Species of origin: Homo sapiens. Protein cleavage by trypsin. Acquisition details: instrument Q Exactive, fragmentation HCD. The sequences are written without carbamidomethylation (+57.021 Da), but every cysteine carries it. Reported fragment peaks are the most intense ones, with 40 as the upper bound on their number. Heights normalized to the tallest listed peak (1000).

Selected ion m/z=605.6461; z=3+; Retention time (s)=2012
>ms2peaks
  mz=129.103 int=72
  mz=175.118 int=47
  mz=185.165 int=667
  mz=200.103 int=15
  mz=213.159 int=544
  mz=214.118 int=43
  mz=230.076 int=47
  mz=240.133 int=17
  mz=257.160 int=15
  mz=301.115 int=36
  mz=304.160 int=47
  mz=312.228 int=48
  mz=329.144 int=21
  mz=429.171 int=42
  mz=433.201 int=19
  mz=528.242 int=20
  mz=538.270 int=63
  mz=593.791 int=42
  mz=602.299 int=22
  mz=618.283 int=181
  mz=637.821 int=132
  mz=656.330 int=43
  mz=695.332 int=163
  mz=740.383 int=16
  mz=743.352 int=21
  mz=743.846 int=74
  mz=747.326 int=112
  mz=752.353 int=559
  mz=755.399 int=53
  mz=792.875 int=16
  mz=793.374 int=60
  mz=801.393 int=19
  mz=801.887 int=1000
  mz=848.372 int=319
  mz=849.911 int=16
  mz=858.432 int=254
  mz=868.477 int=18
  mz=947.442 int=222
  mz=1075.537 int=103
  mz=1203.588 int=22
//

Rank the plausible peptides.
VLVNDAQKVTEGQQ[Deamidated]ER
Confidence: 95%
Alternative assignments: n/a

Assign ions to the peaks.
y14++ 801.887
a2+ 185.165
y13++ 752.353
b2+ 213.159
y7+ 848.372
y15++ 858.432
y8+ 947.442
y5+ 618.283
y12++ 695.332
y11++ 637.821
y6+ 747.326
y9+ 1075.537
y13-NH3++ 743.846
y9++ 538.270
y14-NH3++ 793.374
b3+ 312.228
y2+ 304.160
internal ND 230.076
y1+ 175.118
internal VN 214.118
y10-NH3++ 593.791
internal NDAQ 429.171
internal NDA 301.115
y10++ 602.299
y10+ 1203.588
internal VND 329.144
y13-H2O++ 743.352
y3+ 433.201
b8+ 868.477
y15-NH3++ 849.911
y14-H2O++ 792.875
b7+ 740.383
internal QK 257.160
internal AQ 200.103

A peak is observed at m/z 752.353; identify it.
Ion y13++ is the peak at m/z 752.353: the last 13 residues (NDAQKVTEGQQER), charge 2+.

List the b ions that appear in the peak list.
b2, b3, b7 and b8.

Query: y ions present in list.
y1, y2, y3, y5, y6, y7, y8, y9, y10, y11, y12, y13, y14 and y15.

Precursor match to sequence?
Theoretical m/z = 605.6463, thus error = -0.3 ppm.